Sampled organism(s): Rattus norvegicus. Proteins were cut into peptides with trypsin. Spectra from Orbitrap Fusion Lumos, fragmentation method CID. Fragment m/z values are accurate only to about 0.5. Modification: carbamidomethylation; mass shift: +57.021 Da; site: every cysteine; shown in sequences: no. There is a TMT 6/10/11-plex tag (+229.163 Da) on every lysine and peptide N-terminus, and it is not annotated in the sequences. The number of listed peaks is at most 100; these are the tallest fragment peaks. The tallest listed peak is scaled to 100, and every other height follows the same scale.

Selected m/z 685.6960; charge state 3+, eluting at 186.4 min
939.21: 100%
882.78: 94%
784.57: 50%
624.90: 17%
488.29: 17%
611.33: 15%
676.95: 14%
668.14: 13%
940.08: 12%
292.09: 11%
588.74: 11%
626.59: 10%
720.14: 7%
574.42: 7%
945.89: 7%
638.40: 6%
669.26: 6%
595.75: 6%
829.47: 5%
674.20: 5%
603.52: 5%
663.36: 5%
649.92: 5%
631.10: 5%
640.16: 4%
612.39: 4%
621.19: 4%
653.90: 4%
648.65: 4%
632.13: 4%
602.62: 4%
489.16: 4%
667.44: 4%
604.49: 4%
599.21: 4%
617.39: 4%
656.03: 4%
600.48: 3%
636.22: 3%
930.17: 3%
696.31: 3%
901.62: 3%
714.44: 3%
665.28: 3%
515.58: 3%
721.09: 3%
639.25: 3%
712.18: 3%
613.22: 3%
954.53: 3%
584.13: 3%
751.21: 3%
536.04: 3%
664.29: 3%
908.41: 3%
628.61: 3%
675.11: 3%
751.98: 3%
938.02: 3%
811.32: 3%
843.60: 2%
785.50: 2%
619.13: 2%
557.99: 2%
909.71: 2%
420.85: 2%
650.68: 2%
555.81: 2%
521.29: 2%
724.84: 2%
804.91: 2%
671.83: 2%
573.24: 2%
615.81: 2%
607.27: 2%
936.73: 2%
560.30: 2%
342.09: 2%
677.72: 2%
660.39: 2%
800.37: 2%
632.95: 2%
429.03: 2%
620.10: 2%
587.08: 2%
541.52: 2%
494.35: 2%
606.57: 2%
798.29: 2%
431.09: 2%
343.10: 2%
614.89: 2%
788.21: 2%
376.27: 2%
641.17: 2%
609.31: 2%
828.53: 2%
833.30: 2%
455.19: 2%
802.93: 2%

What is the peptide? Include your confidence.
ERPDLPPIQYEPVLC [confident]

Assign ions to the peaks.
y2 at 292.09, y4 at 488.29, y5 at 617.39, y7 at 908.41, b11 2+ at 784.57, b13 2+ at 882.78, b14 2+ at 939.21, y4 13C at 489.16

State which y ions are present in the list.
y2, y4, y5 and y7.

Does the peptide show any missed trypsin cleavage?
Missed sites: 0.

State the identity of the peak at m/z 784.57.
That peak, m/z 784.57, is b11 2+: the first 11 residues (ERPDLPPIQYE), charge 2+.

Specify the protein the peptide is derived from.
Protein transport protein SEC23 (Sec23a, F7F6X6), residues 47 to 61.